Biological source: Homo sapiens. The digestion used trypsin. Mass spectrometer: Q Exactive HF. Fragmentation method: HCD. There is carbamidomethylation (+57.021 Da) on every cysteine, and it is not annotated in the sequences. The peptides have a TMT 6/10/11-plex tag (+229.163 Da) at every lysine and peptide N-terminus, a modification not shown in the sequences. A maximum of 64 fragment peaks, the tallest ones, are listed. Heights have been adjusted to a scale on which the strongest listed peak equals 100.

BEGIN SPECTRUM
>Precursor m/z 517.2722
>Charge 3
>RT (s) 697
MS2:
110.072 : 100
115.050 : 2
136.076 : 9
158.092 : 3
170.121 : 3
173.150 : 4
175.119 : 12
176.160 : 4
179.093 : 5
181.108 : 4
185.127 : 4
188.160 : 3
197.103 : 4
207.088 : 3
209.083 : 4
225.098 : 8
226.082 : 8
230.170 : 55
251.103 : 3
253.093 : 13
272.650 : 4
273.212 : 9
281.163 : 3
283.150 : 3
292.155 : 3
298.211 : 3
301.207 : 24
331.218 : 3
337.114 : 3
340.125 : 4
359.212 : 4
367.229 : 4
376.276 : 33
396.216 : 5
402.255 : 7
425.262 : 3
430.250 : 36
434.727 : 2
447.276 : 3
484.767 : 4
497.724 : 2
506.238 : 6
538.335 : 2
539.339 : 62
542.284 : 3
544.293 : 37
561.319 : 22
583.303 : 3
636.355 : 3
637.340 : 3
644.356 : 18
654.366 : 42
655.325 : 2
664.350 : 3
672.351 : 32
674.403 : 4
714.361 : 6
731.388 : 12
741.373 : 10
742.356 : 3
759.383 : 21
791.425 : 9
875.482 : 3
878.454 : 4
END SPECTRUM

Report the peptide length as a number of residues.
Number of residues: 9.

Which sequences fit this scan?
* AENQSHDYK [99%]

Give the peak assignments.
- imm(H), 110.072
- y2+, 539.339
- intact tag, 230.170
- y3+, 654.366
- b3+, 544.293
- b2+, 430.250
- y1+, 376.276
- b4+, 672.351
- b1+, 301.207
- b5+, 759.383
- a4+, 644.356
- internal HD, 253.093
- a5+, 731.388
- b5-H2O+, 741.373
- imm(Y), 136.076
- y4+, 791.425
- a1+, 273.212
- internal SH, 225.098
- a2+, 402.255
- b7++, 506.238
- y4++, 396.216
- internal SH-CO, 197.103
- internal SHD, 340.125
- y5+, 878.454
- y3-NH3+, 637.340
- y3-H2O+, 636.355
- internal SH-H2O, 207.088
- b5-NH3+, 742.356
- b4-NH3+, 655.325
- b7-NH3++, 497.724

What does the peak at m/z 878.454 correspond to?
At m/z 878.454: y5+, corresponding to the last 5 residues (SHDYK), charge 1+.

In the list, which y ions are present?
y1, y2, y3, y4 and y5.

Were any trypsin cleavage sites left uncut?
Zero.

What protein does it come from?
Telomere-associated protein RIF1 (RIF1, Q5UIP0), residues 1597 to 1605.